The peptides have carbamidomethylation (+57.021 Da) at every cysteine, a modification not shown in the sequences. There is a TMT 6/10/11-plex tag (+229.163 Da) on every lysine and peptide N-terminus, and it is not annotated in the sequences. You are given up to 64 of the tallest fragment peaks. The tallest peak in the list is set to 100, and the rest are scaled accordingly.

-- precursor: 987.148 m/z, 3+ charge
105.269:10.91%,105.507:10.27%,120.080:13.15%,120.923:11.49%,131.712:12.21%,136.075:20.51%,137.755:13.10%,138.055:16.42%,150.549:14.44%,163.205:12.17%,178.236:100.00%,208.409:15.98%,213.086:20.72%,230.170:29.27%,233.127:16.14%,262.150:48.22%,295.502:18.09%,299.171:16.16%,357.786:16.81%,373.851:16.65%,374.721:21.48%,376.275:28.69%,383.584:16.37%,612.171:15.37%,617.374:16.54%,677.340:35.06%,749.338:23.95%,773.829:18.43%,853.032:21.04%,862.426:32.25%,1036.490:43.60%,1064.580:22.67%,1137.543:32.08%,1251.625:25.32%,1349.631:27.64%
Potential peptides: {"GAFGDMLDTPDPYVELFISSTPDSR": "probable, 90%"}
Formula: C129[13C]4H200N29[15N]O44S; Monoisotopic mass: 2958.4160 Da
Labelled peaks: 262.150 y2+ | 749.338 y7+ | 862.426 y8+ | 1251.625 y11+ | 677.340 b5+ | 1036.490 b8+ | 1137.543 b9+ | 1349.631 b11+ | 120.080 imm(F) | 136.075 imm(Y) | 230.170 tag ion

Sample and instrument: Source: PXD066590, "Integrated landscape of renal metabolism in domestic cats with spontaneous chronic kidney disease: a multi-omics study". This sample is of Felis catus origin. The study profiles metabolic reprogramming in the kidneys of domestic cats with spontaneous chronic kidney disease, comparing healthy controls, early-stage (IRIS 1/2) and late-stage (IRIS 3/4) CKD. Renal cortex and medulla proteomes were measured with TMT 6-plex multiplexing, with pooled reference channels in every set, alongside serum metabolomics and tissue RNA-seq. Conditions of this sample: material: kidney cortex. The digesting enzyme was trypsin. The instrument was Orbitrap Fusion Lumos.